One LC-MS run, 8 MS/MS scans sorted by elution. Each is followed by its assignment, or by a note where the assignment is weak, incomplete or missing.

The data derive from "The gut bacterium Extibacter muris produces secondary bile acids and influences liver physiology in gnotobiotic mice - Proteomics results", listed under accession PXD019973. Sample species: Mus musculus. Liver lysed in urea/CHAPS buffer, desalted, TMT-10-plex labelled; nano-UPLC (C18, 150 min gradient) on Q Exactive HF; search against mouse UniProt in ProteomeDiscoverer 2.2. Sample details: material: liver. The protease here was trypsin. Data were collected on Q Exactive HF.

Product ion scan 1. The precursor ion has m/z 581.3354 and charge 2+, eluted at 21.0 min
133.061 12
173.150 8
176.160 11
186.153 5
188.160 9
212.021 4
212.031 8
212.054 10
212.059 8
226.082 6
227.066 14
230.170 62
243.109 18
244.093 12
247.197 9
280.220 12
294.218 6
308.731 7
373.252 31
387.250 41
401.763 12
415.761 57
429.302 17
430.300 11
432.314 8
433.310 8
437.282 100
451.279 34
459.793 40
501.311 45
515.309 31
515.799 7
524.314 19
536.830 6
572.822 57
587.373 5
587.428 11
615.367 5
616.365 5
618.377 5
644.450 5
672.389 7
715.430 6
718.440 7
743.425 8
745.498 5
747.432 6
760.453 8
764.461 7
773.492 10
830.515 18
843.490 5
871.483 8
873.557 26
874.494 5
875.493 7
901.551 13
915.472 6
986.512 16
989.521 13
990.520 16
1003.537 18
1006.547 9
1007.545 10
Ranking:
1) [TMT6plex]-K[TMT6plex]GEGAQN - confident
Backbone bonds with an ion: 6 of 6
Protein's organism: Mus musculus
What each peak is: 133.061 -> y1, 230.170 -> whole tag, 243.109 -> y2-H2O, 244.093 -> y2-NH3, 415.761 -> b4^2, 451.279 -> b5^2, 515.309 -> b6^2, 572.822 -> parent-NH3^2, 587.428 -> b1, 644.450 -> b2, 745.498 -> a3, 773.492 -> b3, 830.515 -> b4, 873.557 -> a5, 901.551 -> b5

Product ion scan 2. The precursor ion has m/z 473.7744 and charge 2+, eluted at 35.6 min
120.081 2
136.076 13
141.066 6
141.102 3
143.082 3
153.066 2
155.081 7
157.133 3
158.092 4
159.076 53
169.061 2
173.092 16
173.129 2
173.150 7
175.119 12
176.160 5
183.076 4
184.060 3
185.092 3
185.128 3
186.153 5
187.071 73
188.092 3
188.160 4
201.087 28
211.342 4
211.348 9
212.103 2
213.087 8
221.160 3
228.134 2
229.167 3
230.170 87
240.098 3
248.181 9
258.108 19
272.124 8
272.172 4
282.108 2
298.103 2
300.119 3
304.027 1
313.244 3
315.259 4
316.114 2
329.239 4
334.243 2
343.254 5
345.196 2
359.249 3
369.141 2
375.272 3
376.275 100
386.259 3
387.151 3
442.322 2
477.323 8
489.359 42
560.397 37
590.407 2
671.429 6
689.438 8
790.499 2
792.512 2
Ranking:
1) DAAEAIK[TMT6plex] - confident
Backbone bonds with an ion: 5 of 6
Protein's organism: Mus musculus
What each peak is: 143.082 -> int. AA, 157.133 -> int. AI-CO, 159.076 -> a2, 169.061 -> b2-H2O, 173.092 -> int. AE-CO, 183.076 -> int. AE-H2O, 185.128 -> int. AI, 187.071 -> b2, 201.087 -> int. AE, 230.170 -> whole tag, 240.098 -> b3-H2O, 258.108 -> b3, 272.124 -> int. AAE, 359.249 -> y1-NH3, 369.141 -> b4-H2O, 376.275 -> y1, 387.151 -> b4, 489.359 -> y2, 560.397 -> y3, 671.429 -> y4-H2O, 689.438 -> y4

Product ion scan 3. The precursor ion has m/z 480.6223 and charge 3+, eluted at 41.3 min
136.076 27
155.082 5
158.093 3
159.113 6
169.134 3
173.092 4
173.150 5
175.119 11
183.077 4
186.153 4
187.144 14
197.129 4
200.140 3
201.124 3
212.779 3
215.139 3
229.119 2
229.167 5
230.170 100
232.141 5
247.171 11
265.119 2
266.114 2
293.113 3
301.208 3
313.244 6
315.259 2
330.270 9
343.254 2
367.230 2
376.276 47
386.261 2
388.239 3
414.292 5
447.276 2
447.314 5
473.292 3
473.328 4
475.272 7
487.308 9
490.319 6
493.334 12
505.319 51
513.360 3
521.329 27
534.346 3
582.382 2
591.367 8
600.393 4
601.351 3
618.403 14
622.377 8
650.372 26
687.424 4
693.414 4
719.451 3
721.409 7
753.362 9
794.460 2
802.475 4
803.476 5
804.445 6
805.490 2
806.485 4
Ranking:
1) K[TMT6plex]YEATLEK[TMT6plex] - fairly confident
Backbone bonds with an ion: 6 of 7
Protein's organism: Mus musculus
What each peak is: 136.076 -> immonium Y, 155.082 -> int. AT-H2O, 173.092 -> int. AT, 187.144 -> int. TL-CO, 197.129 -> int. TL-H2O, 215.139 -> int. TL, 230.170 -> whole tag, 265.119 -> int. YE-CO, 293.113 -> int. YE, 330.270 -> a1, 376.276 -> y1, 487.308 -> y2-H2O, 493.334 -> a2, 505.319 -> y2, 521.329 -> b2, 600.393 -> y3-H2O, 618.403 -> y3, 622.377 -> a3, 650.372 -> b3, 693.414 -> a4, 719.451 -> y4, 721.409 -> b4, 804.445 -> b5-H2O

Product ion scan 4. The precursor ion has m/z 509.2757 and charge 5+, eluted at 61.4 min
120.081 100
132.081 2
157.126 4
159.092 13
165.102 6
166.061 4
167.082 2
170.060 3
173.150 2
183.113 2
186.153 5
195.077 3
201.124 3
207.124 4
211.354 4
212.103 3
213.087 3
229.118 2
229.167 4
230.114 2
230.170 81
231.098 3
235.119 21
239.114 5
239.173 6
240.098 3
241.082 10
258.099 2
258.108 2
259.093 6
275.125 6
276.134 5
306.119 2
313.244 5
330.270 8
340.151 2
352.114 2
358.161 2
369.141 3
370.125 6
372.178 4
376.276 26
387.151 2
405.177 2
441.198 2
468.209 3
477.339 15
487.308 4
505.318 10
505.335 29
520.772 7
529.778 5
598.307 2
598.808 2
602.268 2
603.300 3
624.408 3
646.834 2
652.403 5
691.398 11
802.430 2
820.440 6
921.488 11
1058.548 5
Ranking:
1) K[TMT6plex]FFQEEVIPHHTEWEK[TMT6plex] - leaning
2) [TMT6plex]-KFFQEEVIPHHTEWEK[TMT6plex] - doubtful
Protein's organism: Mus musculus
What each peak is under the best match: 120.081 -> immonium F, 159.092 -> immonium W, 201.124 -> int. EV-CO, 207.124 -> int. PH-CO, 213.087 -> int. TE-H2O, 229.118 -> int. EV, 230.114 -> int. QE-CO, 230.170 -> whole tag, 231.098 -> int. TE, 235.119 -> int. PH, 239.114 -> int. HT, 240.098 -> int. QE-H2O, 241.082 -> int. EE-H2O, 258.108 -> int. QE, 259.093 -> int. EE, 275.125 -> int. HH, 276.134 -> int. FQ, 330.270 -> a1, 340.151 -> int. EEV-H2O, 358.161 -> int. EEV, 369.141 -> int. QEE-H2O, 372.178 -> int. PHH, 376.276 -> y1, 387.151 -> int. QEE, 405.177 -> int. FQE, 477.339 -> a2, 487.308 -> y2-H2O, 505.318 -> y2, 505.335 -> b2, 520.772 -> y6-H2O^2, 529.778 -> y6^2, 598.307 -> y7^2, 598.808 -> y7^2 isotope, 602.268 -> int. PHHTE, 624.408 -> a3, 646.834 -> y8^2, 652.403 -> b3, 691.398 -> y3, 802.430 -> y4-H2O, 820.440 -> y4, 921.488 -> y5, 1058.548 -> y6

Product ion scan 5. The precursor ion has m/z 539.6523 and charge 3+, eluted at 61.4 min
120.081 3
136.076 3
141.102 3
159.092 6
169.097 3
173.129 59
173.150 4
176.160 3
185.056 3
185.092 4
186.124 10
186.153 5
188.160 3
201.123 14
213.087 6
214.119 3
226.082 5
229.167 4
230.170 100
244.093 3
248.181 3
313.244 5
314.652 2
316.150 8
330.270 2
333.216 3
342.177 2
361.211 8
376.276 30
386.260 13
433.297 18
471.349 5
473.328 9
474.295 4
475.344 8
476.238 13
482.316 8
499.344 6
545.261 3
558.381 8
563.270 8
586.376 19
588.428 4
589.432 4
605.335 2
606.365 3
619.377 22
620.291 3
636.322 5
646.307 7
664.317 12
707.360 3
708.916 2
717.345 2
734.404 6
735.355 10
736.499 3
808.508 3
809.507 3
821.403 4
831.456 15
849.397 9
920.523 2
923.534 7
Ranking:
1) TVDLK[TMT6plex]PDWGK[TMT6plex] - confident
Backbone bonds with an ion: 7 of 9
Protein's organism: Mus musculus
What each peak is: 159.092 -> immonium W, 173.129 -> a2, 201.123 -> b2, 230.170 -> whole tag, 316.150 -> b3, 376.276 -> y1, 433.297 -> y2, 586.376 -> int. DLK[TMT6plex], 619.377 -> y3, 708.916 -> y8^2, 734.404 -> y4, 831.456 -> y5

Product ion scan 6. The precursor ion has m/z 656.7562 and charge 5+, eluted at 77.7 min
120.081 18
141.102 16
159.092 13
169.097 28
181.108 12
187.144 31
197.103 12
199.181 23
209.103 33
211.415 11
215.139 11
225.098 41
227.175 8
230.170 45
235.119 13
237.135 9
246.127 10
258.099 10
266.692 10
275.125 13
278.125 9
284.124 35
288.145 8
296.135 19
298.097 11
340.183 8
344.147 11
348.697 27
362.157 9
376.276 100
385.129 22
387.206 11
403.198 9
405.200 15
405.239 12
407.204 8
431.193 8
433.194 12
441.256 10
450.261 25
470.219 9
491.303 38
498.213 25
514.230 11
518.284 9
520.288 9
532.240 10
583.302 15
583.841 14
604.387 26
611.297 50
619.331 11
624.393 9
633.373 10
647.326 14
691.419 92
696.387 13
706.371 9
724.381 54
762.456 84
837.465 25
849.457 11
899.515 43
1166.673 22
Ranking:
1) LLSHC[Carbamidomethyl]LLVTLASHHPADFTPAVHASLDK[TMT6plex] - fairly confident
Backbone bonds with an ion: 12 of 27
What each peak is: 120.081 -> immonium F, 141.102 -> int. PA-CO, 169.097 -> int. PA, 181.108 -> int. HA-CO, 187.144 -> int. TL-CO, 197.103 -> int. SH-CO, 199.181 -> a2, 209.103 -> int. HA, 215.139 -> int. TL, 225.098 -> int. SH, 227.175 -> b2, 230.170 -> whole tag, 235.119 -> int. HP, 237.135 -> int. VH, 275.125 -> int. HH, 278.125 -> int. ASH-H2O, 284.124 -> int. PAD, 296.135 -> int. ASH, 298.097 -> int. HC[Carbamidomethyl], 344.147 -> int. SHH-H2O, 362.157 -> int. SHH, 376.276 -> y1, 385.129 -> int. SHC[Carbamidomethyl], 387.206 -> int. C[Carbamidomethyl]LL, 431.193 -> int. PADF, 433.194 -> int. ASHH, 441.256 -> y6-H2O^2, 450.261 -> y6^2, 491.303 -> y2, 498.213 -> int. LSHC[Carbamidomethyl], 532.240 -> int. PADFT, 583.302 -> a5, 583.841 -> y9^2, 604.387 -> y3, 611.297 -> b5, 691.419 -> y4, 696.387 -> a6, 706.371 -> b6-H2O, 724.381 -> b6, 762.456 -> y5, 837.465 -> b7, 849.457 -> y14^2, 899.515 -> y6, 1166.673 -> y9

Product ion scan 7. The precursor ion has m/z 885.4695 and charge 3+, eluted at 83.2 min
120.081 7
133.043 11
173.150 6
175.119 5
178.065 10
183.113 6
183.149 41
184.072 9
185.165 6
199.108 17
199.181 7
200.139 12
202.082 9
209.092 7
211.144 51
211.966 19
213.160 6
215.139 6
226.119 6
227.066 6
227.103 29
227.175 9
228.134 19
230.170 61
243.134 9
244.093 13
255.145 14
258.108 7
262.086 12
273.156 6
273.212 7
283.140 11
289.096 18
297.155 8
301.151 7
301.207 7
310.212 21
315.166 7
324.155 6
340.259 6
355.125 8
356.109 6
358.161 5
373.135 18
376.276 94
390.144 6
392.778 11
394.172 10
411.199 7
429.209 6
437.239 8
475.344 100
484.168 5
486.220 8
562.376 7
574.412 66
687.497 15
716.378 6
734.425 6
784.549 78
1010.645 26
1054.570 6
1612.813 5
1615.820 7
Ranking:
1) GGSVQVLEDQELTC[Carbamidomethyl]QPEPLVVK[TMT6plex] - fairly confident
Backbone bonds with an ion: 9 of 21
What each peak is: 133.043 -> immonium C(cam), 183.149 -> int. PL-CO, 184.072 -> b3-H2O, 185.165 -> int. VL-CO, 199.108 -> int. PE-CO, 200.139 -> int. VQ-CO, 202.082 -> b3, 209.092 -> int. PE-H2O, 211.144 -> int. PL, 213.160 -> int. VL, 215.139 -> int. LT, 226.119 -> int. QP, 227.103 -> int. PE, 228.134 -> int. VQ, 230.170 -> whole tag, 243.134 -> int. LE, 244.093 -> int. DQ, 258.108 -> int. QE, 262.086 -> int. TC[Carbamidomethyl], 273.156 -> a4, 283.140 -> b4-H2O, 289.096 -> int. C[Carbamidomethyl]Q, 297.155 -> int. SVQ-H2O, 301.151 -> b4, 310.212 -> int. PLV, 315.166 -> int. SVQ, 324.155 -> int. PEP, 355.125 -> int. EDQ-H2O, 358.161 -> int. LED, 373.135 -> int. EDQ, 376.276 -> y1, 390.144 -> int. TC[Carbamidomethyl]Q, 392.778 -> y5^2, 411.199 -> b5-H2O, 429.209 -> b5, 437.239 -> int. PEPL, 475.344 -> y2, 486.220 -> int. LEDQ, 574.412 -> y3, 687.497 -> y4, 784.549 -> y5, 1010.645 -> y7

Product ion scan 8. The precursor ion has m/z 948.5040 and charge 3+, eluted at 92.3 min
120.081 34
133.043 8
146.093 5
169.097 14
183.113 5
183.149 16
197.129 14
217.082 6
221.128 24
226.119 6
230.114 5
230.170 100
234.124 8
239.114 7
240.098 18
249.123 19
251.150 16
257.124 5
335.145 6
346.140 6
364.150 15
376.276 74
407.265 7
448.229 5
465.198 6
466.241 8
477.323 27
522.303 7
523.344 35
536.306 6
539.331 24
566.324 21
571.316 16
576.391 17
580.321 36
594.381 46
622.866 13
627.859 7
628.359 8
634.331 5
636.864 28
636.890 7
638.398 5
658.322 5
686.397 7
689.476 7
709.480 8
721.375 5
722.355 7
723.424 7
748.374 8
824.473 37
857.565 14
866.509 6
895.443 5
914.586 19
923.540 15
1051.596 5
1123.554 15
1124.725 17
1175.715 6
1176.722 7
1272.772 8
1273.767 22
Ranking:
1) LHGGTPANFLDVGGGATVQQVTEAFK[TMT6plex] - confident
Backbone bonds with an ion: 13 of 25
Protein's organism: Mus musculus
What each peak is: 120.081 -> immonium F, 230.114 -> int. GAT, 230.170 -> whole tag, 251.150 -> b2, 376.276 -> y1, 448.229 -> b9^2, 466.241 -> b5, 523.344 -> y2, 594.381 -> y3, 634.331 -> b7, 658.322 -> int. PANFLD, 723.424 -> y4, 748.374 -> b8, 824.473 -> y5, 895.443 -> b9, 923.540 -> y6, 1051.596 -> y7, 1123.554 -> b11